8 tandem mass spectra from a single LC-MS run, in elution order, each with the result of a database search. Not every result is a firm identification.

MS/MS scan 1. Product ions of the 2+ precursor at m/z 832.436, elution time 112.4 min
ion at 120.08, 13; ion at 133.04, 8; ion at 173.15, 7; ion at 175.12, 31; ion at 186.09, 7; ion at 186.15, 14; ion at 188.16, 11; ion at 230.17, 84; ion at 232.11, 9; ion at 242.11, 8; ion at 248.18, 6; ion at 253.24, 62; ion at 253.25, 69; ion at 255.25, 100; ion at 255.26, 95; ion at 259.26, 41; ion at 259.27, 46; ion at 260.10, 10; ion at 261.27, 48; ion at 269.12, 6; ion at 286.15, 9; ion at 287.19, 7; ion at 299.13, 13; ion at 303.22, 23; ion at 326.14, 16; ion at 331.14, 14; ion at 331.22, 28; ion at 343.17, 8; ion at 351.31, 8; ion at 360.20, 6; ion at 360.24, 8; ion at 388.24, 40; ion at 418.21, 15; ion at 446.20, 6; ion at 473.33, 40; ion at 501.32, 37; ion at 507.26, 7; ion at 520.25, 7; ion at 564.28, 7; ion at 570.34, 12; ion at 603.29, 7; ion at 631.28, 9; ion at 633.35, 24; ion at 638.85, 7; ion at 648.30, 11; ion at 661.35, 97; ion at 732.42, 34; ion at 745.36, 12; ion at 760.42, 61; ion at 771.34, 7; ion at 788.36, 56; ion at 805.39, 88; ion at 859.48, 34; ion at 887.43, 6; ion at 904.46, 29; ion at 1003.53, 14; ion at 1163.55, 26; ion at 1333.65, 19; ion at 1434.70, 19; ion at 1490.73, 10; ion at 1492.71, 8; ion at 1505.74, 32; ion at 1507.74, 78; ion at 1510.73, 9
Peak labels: 120.08 = immonium F | 133.04 = immonium C(cam) | 175.12 = y1 | 186.09 = int(GQ) | 230.17 = whole tag | 232.11 = int(C(cam)V-CO) | 242.11 = int(PGS) | 260.10 = int(C(cam)V) | 286.15 = y2-NH3 | 299.13 = int(PGSG) | 303.22 = a1 | 331.14 = int(GIC(cam)) | 331.22 = b1 | 343.17 = y3-NH3 | 360.20 = y3 | 360.24 = a2 | 388.24 = b2 | 446.20 = int(PGSGF) | 473.33 = a3 | 501.32 = b3 | 507.26 = y4 | 564.28 = y5 | 633.35 = a4 | 661.35 = b4 | 732.42 = a5 | 760.42 = b5 | 788.36 = y8-NH3 | 805.39 = y8 | 859.48 = b6 | 887.43 = y9-NH3 | 904.46 = y9 | 1003.53 = y10 | 1163.55 = y11 | 1333.65 = y13
Candidate: (tmt)-TGIC(cam)VVPGSGFGQR (99%)
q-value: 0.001
Residues the ladder does not order: P7-S9, G12-Q13

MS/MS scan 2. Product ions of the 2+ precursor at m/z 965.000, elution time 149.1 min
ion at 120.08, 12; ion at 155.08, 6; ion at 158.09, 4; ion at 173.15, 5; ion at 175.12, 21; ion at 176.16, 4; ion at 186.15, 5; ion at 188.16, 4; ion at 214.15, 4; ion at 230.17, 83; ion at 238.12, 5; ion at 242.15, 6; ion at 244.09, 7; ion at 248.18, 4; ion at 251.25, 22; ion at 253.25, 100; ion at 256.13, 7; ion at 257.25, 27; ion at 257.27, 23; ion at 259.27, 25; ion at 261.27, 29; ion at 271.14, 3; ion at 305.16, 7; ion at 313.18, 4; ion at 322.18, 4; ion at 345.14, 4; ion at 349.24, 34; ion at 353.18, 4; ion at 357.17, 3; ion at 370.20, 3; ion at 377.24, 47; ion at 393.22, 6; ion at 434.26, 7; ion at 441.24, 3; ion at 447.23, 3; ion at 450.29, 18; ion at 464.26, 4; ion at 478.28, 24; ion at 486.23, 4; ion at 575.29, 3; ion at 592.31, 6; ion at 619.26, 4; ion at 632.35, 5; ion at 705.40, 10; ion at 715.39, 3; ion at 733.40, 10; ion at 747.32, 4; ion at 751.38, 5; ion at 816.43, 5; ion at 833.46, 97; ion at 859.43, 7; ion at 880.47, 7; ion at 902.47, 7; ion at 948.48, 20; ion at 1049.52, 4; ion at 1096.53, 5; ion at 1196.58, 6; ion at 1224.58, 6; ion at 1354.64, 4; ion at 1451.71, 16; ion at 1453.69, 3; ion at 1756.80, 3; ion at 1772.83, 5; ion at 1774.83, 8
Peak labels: 120.08 = immonium F | 155.08 = int(PG) | 158.09 = y1-NH3 | 175.12 = y1 | 214.15 = int(QI-CO) | 230.17 = whole tag | 238.12 = int(TPG-H2O) | 242.15 = int(QI) | 244.09 = int(N(deam)Q) | 256.13 = int(TPG) | 271.14 = int(QAA) | 305.16 = y2-NH3 | 313.18 = int(IQA) | 322.18 = y2 | 345.14 = int(TN(deam)Q) | 349.24 = a1 | 357.17 = int(N(deam)QI) | 370.20 = int(QIQ) | 377.24 = b1 | 393.22 = y3 | 441.24 = int(QIQA) | 447.23 = y4-NH3 | 450.29 = a2 | 464.26 = y4 | 478.28 = b2 | 575.29 = y5-NH3 | 592.31 = y5 | 619.26 = int(PGTFTN(deam)) | 632.35 = b4 | 705.40 = y6 | 715.39 = b5-H2O | 733.40 = b5 | 816.43 = y7-NH3 | 833.46 = y7 | 880.47 = b6 | 948.48 = y8 | 1049.52 = y9 | 1451.71 = y13
Candidate: (tmt)-FTPGTFTN(deam)QIQAAFR (99%)
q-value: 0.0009
Residues the ladder does not order: P3-G4

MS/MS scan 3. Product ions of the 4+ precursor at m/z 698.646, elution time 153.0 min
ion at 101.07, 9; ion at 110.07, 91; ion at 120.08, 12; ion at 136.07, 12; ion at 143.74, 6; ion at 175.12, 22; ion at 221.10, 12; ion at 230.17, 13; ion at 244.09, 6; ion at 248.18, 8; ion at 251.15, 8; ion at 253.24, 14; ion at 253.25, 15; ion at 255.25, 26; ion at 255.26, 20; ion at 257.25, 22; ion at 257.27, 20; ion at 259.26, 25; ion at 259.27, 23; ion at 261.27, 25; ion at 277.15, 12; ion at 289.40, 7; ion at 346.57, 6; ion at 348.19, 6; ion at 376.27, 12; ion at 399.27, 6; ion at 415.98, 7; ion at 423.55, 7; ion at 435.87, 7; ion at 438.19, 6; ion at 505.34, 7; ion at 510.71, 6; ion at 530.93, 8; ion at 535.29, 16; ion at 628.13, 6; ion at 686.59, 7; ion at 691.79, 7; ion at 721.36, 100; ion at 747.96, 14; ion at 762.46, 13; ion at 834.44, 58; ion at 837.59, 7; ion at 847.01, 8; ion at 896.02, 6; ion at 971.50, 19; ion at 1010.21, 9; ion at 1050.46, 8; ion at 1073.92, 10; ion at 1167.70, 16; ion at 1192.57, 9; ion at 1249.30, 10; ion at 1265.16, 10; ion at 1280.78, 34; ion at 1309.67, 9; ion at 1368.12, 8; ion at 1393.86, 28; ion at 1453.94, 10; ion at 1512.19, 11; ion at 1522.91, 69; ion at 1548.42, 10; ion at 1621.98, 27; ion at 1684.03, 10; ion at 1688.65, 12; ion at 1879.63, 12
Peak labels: 101.07 = immonium Q | 110.07 = immonium H | 120.08 = immonium F | 175.12 = y1 | 230.17 = whole tag | 244.09 = int(EN) | 251.15 = int(HL) | 535.29 = y4 | 721.36 = y6 | 834.44 = y7 | 847.01 = b13++ | 971.50 = y8 | 1167.70 = b8 | 1280.78 = b9 | 1393.86 = b10 | 1522.91 = b11 | 1621.98 = b12
Candidate: VENRTPK(tmt)LILEVAQHLGENFVR (99%)
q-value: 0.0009
Residues the ladder does not order: V1-L8, G17-E18, N19-V21

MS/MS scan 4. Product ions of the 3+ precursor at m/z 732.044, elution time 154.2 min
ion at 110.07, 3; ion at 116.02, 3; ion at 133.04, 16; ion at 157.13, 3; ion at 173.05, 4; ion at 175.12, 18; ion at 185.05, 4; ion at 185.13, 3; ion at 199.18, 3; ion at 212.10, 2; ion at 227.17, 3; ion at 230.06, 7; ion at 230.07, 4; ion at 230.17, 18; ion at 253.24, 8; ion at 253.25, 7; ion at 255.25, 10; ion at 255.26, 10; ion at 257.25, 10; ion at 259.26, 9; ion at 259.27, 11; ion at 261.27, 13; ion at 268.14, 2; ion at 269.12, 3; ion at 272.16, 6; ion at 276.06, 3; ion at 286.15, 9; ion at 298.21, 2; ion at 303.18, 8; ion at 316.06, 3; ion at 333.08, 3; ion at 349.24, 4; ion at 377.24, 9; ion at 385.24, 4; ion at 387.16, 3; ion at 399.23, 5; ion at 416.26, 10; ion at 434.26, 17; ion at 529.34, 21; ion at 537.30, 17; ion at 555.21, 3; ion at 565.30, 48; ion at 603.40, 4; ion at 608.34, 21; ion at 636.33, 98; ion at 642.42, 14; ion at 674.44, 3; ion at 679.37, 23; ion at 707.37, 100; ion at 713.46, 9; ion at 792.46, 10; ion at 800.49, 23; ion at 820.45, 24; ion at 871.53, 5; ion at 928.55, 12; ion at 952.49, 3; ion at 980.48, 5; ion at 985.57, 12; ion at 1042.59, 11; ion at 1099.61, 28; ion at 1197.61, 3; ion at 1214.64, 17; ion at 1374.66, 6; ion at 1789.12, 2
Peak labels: 133.04 = immonium C(cam) | 157.13 = int(AI-CO) | 173.05 = int(N(deam)G) | 175.12 = y1 | 185.13 = int(AI) | 199.18 = int(IL-CO) | 227.17 = int(IL) | 230.07 = int(N(deam)GG) | 230.17 = whole tag | 272.16 = int(SAI) | 276.06 = int(C(cam)N(deam)) | 286.15 = y2-NH3 | 298.21 = int(AIL) | 303.18 = y2 | 333.08 = int(C(cam)N(deam)G) | 349.24 = a1 | 377.24 = b1 | 385.24 = int(SAIL) | 399.23 = y3-NH3 | 416.26 = y3 | 434.26 = b2 | 529.34 = y4 | 537.30 = a3 | 565.30 = b3 | 608.34 = a4 | 636.33 = b4 | 642.42 = y5 | 679.37 = a5 | 707.37 = b5 | 713.46 = y6 | 792.46 = a6 | 800.49 = y7 | 820.45 = b6 | 871.53 = y8 | 928.55 = y9 | 952.49 = a7 | 980.48 = b7 | 985.57 = y10 | 1042.59 = y11 | 1099.61 = y12 | 1197.61 = y13-NH3 | 1214.64 = y13 | 1374.66 = y14
Candidate: (tmt)-FGMAAIC(cam)N(deam)GGGGASAILIQR (90%)
Residues the ladder does not order: none

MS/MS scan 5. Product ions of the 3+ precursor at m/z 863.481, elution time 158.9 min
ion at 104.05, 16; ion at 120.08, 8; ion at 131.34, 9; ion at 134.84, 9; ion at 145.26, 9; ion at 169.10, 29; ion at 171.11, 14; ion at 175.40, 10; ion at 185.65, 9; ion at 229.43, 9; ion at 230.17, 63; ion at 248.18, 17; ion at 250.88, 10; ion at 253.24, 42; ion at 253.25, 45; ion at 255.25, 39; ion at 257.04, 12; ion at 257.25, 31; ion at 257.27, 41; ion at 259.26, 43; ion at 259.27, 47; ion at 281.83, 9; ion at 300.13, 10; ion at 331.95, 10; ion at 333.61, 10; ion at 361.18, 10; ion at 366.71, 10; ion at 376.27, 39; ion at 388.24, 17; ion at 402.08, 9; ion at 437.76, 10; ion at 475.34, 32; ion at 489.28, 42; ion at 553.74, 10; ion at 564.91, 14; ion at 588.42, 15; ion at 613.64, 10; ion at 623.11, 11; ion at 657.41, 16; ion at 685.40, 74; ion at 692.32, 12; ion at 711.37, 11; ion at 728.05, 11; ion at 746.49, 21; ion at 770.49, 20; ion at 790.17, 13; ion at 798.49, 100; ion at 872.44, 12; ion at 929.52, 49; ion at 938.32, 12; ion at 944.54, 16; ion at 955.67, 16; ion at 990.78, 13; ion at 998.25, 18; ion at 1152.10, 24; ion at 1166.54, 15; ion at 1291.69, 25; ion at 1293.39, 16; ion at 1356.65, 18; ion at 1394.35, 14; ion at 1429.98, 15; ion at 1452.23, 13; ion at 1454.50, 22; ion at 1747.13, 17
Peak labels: 104.05 = immonium M | 230.17 = whole tag | 300.13 = int(MPA) | 376.27 = y1 | 388.24 = b2 | 475.34 = y2 | 489.28 = b3 | 588.42 = y3 | 657.41 = a5 | 685.40 = b5 | 746.49 = y5 | 770.49 = a6 | 798.49 = b6 | 929.52 = b7
Candidate: (tmt)-ASTPVLMPALSPTMSEGTIVK(tmt) (99%)
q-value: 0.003
Residues the ladder does not order: A1-S2, P4-V5, P8-E16, G17-T18

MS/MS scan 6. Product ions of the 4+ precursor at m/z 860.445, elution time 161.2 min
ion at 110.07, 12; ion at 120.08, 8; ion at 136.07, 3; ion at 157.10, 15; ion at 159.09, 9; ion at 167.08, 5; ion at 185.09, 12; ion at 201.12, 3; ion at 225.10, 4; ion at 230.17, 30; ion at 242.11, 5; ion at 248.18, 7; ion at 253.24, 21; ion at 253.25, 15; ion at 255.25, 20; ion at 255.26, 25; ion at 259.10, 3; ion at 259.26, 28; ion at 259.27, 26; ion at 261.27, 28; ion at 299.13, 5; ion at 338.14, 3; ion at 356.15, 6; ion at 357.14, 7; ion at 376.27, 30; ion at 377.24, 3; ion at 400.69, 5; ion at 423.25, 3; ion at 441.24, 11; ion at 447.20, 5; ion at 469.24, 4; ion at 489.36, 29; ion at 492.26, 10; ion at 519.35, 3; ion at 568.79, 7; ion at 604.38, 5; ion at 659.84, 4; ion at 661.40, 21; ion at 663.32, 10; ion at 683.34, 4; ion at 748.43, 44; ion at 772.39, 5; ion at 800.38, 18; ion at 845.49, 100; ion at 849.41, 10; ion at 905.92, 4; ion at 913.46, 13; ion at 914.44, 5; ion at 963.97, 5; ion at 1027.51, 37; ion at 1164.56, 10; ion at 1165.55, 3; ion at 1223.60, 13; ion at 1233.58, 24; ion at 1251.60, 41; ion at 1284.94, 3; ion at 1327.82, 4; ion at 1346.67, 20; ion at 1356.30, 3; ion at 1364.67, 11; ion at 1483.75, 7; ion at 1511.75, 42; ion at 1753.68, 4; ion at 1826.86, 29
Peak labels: 110.07 = immonium H | 120.08 = immonium F | 157.10 = int(SP-CO) | 159.09 = immonium W | 167.08 = int(SP-H2O) | 185.09 = int(SP) | 201.12 = int(SI) | 225.10 = int(HS) | 230.17 = whole tag | 242.11 = int(PSG) | 259.10 = int(SGGG) | 299.13 = int(PSGG) | 356.15 = int(PSGGG) | 357.14 = int(PSGD) | 376.27 = y1 | 377.24 = b1 | 400.69 = b6++ | 423.25 = y6++ | 469.24 = int(PSGGGL) | 489.36 = y2 | 492.26 = b2 | 604.38 = y3 | 661.40 = y4 | 663.32 = b5 | 748.43 = y5 | 772.39 = a6 | 800.38 = b6 | 845.49 = y6 | 849.41 = b13++ | 913.46 = b7 | 1027.51 = b8 | 1164.56 = b9 | 1223.60 = a10 | 1233.58 = b10-H2O | 1251.60 = b10 | 1346.67 = b11-H2O | 1364.67 = b11 | 1483.75 = a12 | 1511.75 = b12 | 1826.86 = b14
Candidate: (tmt)-FN(deam)GGGHLNHSIFWEVLSPSGGGLPSGDLK(tmt) (99%)
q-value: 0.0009
Residues the ladder does not order: V15-L23

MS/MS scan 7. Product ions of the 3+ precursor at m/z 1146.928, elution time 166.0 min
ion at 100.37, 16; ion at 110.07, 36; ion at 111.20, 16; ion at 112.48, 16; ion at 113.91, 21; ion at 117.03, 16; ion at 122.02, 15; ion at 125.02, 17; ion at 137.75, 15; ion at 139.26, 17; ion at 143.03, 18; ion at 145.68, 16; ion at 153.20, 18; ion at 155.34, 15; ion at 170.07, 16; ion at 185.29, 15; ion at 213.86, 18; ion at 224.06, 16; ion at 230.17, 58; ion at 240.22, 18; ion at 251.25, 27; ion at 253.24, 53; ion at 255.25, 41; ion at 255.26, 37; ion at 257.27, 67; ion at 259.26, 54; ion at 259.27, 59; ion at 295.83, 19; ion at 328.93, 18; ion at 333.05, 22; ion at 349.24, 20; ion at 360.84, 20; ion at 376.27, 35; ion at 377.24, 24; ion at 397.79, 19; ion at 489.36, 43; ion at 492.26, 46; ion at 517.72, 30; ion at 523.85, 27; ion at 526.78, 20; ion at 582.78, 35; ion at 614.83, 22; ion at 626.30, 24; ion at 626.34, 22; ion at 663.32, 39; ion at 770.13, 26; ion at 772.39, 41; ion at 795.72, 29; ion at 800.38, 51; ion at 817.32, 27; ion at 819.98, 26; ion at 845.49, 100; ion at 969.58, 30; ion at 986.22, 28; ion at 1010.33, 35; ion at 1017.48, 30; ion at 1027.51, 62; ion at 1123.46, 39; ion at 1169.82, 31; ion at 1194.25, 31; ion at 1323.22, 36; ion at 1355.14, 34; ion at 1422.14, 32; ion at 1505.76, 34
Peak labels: 110.07 = immonium H | 230.17 = whole tag | 349.24 = a1 | 376.27 = y1 | 377.24 = b1 | 489.36 = y2 | 492.26 = b2 | 582.78 = b9++ | 626.30 = b10++ | 663.32 = b5 | 772.39 = a6 | 800.38 = b6 | 845.49 = y6 | 1027.51 = b8
Candidate: (tmt)-FN(deam)GGGHLNHSIFWEVLSPSGGGLPSGDLK(tmt) (90%)
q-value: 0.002
Residues the ladder does not order: L7-N8, I11-L23, P24-D27

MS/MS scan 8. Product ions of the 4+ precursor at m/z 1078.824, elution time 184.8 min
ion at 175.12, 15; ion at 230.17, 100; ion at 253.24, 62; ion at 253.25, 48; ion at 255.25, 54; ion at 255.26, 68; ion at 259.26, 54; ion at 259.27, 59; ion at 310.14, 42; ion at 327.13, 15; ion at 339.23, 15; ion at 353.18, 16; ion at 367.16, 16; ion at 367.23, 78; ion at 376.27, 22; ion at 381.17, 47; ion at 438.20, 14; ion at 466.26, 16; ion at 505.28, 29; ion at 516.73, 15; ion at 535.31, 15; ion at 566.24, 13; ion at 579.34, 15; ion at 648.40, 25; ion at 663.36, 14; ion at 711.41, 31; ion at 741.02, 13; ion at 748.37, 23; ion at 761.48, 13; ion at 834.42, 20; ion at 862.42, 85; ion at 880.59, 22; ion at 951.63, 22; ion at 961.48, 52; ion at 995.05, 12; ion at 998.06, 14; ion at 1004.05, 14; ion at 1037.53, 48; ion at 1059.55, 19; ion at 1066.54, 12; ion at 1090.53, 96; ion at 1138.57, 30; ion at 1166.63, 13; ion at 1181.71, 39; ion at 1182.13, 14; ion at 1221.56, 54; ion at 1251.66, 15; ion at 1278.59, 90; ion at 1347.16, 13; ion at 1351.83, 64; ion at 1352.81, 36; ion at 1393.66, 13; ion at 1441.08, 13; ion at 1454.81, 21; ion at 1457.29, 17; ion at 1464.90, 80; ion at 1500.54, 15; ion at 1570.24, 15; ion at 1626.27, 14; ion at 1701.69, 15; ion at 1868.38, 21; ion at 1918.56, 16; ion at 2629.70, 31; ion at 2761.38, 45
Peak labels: 175.12 = y1 | 230.17 = whole tag | 339.23 = a1 | 367.23 = b1 | 535.31 = b3 | 648.40 = b4 | 711.41 = y5 | 748.37 = y12-NH3++ | 761.48 = b5 | 1037.53 = y8 | 1138.57 = y9 | 1251.66 = y10
Candidate: (tmt)-HPAIIPASSK(tmt)PFN(deam)GEPPSAILTDNFLTPNDLFYIR (60%); alternatively (tmt)-HPAIIPASSK(tmt)PFNGEPPSAILTDNFLTPNDLFYIR as its M+1 isotope (25%); alternatively something else (15%)

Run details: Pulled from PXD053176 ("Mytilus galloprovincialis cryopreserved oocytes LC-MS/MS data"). Organism(s): Mytilus galloprovincialis. Recorded for this sample: material: oocytes; multiplexed conditions: seawater control, DMSO 1.5 M, ethylene glycol 1.5 M, each cryoprotectant with flash freezing or monitored slow freezing; fraction: 7. Protease: trypsin. The instrument was LTQ Orbitrap Elite.